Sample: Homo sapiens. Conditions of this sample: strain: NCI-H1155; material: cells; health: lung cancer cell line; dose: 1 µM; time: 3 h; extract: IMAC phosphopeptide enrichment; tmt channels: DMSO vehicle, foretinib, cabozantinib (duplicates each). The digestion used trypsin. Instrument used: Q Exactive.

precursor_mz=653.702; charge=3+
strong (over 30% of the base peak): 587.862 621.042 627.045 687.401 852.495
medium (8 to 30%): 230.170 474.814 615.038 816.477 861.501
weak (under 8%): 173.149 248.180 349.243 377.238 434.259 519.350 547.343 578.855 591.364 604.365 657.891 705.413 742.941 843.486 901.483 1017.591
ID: [+229.1629]-FGLGT[+79.9663]PEK[+229.1629]NTK[+229.1629] 99%
Modified residues: a TMT 6/10/11-plex tag on the N-terminus, phosphorylation on T5, a TMT 6/10/11-plex tag on K8 and a TMT 6/10/11-plex tag on K11 | Molecular formula: C77[13C]12H147N17[15N]3O26P | Cleavages seen: 7 of 10 | From protein: F-actin-uncapping protein LRRC16A (CARMIL1, Q5VZK9) | Residues: 1224-1234 | Protein's organism: Homo sapiens | Observed mass: 1958.084 Da | Stretches of unproven order: P6-E7, N9-K11
Fragment assignments: {"tag ion": 230.17, "a1": 349.24, "b1": 377.24, "b2": 434.26, "y4²⁺": 474.81, "a3": 519.35, "b3": 547.34, "y6-H2O²⁺": 578.86, "y6²⁺": 587.86, "y3": 591.36, "b4": 604.37, "parent-H3PO4³⁺": 621.04, "y8-H3PO4²⁺": 657.89, "b5-H3PO4": 687.40, "y10-H3PO4²⁺": 742.94}